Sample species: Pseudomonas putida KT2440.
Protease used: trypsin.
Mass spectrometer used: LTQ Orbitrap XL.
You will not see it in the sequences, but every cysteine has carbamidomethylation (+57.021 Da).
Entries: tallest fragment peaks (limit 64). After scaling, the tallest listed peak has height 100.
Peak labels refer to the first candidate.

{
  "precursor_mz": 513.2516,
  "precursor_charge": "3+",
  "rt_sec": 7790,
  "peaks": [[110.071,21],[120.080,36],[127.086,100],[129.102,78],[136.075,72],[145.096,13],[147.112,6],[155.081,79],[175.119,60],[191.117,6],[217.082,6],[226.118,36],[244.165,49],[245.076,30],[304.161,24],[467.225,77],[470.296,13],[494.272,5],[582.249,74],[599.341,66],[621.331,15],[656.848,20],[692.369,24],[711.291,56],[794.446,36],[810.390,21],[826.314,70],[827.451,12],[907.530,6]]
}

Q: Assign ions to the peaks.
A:
y1 +R 175.119
y2 +E 304.161
y3 +Y 467.225
y4 +D 582.249
y5 +E 711.291
y6 +D 826.314
b4 470.296
b5 +E 599.341
b7 +LD 827.451
int. DE-CO 217.082
int. DE 245.076
Imm-Y 136.075

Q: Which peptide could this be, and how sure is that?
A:
  KLLDELDEDYER	99%